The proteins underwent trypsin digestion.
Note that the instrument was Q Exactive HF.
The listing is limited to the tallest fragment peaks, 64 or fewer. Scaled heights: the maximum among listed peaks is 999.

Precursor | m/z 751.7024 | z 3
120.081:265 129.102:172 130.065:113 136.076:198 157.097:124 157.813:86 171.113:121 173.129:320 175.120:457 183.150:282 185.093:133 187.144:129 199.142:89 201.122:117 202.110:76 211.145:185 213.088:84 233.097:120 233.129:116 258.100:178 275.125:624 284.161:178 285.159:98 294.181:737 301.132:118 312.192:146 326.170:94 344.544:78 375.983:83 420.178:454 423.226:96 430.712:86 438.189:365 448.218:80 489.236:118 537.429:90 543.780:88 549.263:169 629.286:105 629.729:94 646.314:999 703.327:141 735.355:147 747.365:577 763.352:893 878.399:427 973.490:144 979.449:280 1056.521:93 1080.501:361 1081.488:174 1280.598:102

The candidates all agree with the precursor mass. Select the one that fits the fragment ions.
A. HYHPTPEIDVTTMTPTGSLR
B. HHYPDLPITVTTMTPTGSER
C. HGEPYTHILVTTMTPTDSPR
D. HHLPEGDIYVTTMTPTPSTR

B, which is HHYPDLPITVTTMTPTGSER.

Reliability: very high, 99%
Peaks accounted for: Imm-Y 136.076, internal TV-CO 173.129, y_1 175.120, internal LP-CO 183.150, internal PD-CO 185.093, internal TV 201.122, internal LP 211.145, internal PD 213.088, internal TM 233.097, b_2 275.125, internal PIT-H2O 294.181, internal HY 301.132, internal PIT 312.192, internal PDL 326.170, b_3-H2O 420.178, internal PDLP 423.226, b_7++ 430.712, b_3 438.189, y_4 448.218, internal YPDL 489.236, y_5 549.263, y_6-NH3 629.286, y_6 646.314, a_6 735.355, y_7 747.365, b_6 763.352, y_8 878.399, b_8 973.490, y_9 979.449, b_9-H2O 1056.521, y_10 1080.501